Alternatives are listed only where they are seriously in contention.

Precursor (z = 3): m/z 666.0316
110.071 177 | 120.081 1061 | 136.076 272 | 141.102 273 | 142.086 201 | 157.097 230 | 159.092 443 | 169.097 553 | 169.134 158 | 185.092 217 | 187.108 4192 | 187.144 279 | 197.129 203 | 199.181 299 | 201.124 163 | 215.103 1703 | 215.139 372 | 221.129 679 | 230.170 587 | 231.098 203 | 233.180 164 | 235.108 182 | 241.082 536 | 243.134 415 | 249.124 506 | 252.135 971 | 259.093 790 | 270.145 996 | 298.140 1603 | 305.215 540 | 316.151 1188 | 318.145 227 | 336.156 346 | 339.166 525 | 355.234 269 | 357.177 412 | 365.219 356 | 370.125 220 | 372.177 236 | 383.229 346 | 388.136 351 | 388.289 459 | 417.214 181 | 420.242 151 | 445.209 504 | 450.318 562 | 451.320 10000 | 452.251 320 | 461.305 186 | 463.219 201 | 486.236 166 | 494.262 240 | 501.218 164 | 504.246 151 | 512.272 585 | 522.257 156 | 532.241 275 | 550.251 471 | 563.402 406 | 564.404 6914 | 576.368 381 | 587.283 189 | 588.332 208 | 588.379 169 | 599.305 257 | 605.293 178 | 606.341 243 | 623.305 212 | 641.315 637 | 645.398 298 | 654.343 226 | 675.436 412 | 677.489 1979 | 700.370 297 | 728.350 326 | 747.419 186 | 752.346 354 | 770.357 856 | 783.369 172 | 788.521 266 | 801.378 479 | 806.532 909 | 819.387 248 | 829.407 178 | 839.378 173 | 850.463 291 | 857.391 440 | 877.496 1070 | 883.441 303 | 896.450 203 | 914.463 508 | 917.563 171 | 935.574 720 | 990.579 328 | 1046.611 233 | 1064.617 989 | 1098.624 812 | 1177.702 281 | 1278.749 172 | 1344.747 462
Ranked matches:
  DVTFSPATIEEELIK(+304.21)	0.99
Calculated monoisotopic mass: 1995.0737 Da
Bond coverage: 12 of 14
Precursor neutral mass: 1995.073 Da
What each peak is: y1 451.320, y2 564.404, a2 187.108, y3 677.489, b2 215.103, b3-H2O 298.140, b3 316.151, immonium F 120.081, int PAT 270.145, y6 1064.617, int PAT-H2O 252.135, y4 806.532, int EE 259.093, y5 935.574, int TF-CO 221.129, int PATIEE 641.315, int PATIE 512.272, int PA 169.097, cleaved tag 305.215, int EE-H2O 241.082, b9-H2O 914.463, int TF 249.124, b4-H2O 445.209, b8-H2O 801.378, b5 550.251, int IE 243.134, int SPAT 357.177, int TI 215.139, int EEE 388.136, int PATI 383.229, int TFS 336.156, y7 1177.702, int TI-CO 187.144, b5-H2O 532.241, int PA-CO 141.102, y4-H2O 788.521, b8 819.387, int IEE 372.177, y6-H2O 1046.611, int SP-CO 157.097, int TFS-H2O 318.145, int EEE-H2O 370.125, int SP 185.092, int EE-CO 231.098, int TI-H2O 197.129, b4 463.219, int FS 235.108, y8 1278.749, y5-H2O 917.563, int IEEE 501.218, int VT 201.124, a5 522.257

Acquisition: Sample species: Rattus norvegicus. Peptides were produced with trypsin as the protease. Instrument: Q Exactive HF.